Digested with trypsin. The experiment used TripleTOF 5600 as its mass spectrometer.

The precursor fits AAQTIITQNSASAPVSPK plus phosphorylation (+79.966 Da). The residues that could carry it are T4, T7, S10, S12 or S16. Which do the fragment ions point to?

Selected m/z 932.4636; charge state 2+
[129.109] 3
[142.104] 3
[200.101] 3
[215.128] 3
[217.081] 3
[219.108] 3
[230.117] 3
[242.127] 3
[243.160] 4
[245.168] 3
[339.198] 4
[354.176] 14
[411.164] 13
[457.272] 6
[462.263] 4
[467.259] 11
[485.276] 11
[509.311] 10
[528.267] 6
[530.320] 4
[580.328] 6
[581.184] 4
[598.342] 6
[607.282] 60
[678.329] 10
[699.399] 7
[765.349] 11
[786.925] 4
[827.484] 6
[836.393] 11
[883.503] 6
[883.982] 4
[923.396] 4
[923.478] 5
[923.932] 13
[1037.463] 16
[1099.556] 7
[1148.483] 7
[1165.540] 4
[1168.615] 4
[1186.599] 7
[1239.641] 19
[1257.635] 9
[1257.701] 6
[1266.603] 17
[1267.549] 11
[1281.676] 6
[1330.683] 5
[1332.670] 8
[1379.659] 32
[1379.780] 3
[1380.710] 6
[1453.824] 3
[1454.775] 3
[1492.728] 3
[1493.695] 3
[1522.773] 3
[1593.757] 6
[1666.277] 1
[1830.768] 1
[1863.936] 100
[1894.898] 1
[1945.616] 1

It is on S16, making the peptide AAQTIITQNSASAPVS(ph)PK. For y3 at 411.164, y5 at 607.282 and y6 at 678.329, S16 gives a match and placement on S12 gives none. The evidence from y3 at 411.164, y5 at 607.282 and y7 at 765.349 fits S16 and not S10. The assignment to S16 agrees with y3 at 411.164, y5 at 607.282 and y10 at 1037.463, while the assignment to T7 does not.

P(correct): 99%
Fragment annotation: y3 +S(ph)PK 411.164, y5 +PV 607.282, y6 +A 678.329, y7 +S 765.349, y8 +A 836.393, y10 +NS 1037.463, y11 +Q 1165.540, y13 +IT 1379.659, y14 +I 1492.728, y15 +T 1593.757, b5 485.276, b7 +IT 699.399, b11 1099.556, b12 +S 1186.599, b13 +A 1257.635, y5-H3PO4 509.311, y11-NH3 1148.483, y13-H3PO4 1281.676, b4-H2O 354.176, b5-H2O 467.259, b9-H2O 923.478, b12-H2O 1168.615, b13-H2O 1239.641, b16-H3PO4 1522.773, a5 457.272, int AQ 200.101